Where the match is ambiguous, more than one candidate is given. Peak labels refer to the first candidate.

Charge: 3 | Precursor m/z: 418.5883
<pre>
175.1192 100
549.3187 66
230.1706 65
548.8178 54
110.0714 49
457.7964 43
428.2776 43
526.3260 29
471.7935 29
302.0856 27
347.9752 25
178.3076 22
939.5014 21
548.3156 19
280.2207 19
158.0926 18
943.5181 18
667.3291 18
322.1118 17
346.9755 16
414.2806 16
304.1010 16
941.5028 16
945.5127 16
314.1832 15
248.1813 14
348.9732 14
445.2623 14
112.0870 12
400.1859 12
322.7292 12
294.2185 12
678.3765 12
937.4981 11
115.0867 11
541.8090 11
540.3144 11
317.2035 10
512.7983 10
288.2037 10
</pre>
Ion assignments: 110.07 is immonium H; 112.09 is immonium R-NH3; 158.09 is y1-NH3; 175.12 is y1; 230.17 is cleaved tag; 294.22 is b1^2; 322.73 is b2^2; 428.28 is b4^2; 471.79 is b5^2; 667.33 is y6
Likeliest peptide: [TMT6plex]-K[TMT6plex]GPNSHR, 99%
Modifications: a TMT 6/10/11-plex tag on the N-terminus and a TMT 6/10/11-plex tag on K1
Mass error: +2.0 ppm
Share of listed intensity explained: 38%
Precursor neutral mass: 1252.743 Da

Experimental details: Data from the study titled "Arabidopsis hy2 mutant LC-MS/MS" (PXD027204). Derived from Arabidopsis thaliana. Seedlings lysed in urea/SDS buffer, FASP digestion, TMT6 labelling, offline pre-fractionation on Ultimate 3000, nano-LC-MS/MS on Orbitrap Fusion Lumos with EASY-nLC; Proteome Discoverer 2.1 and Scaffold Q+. Sample conditions: strain: Col-4; material: seedlings; genotype: wild type; medium: half-strength Murashige and Skoog, 1% sucrose, agar; fraction: 5. The peptides come from proteins digested with trypsin. Instrument used: Orbitrap Fusion Lumos. Fragmentation used: HCD.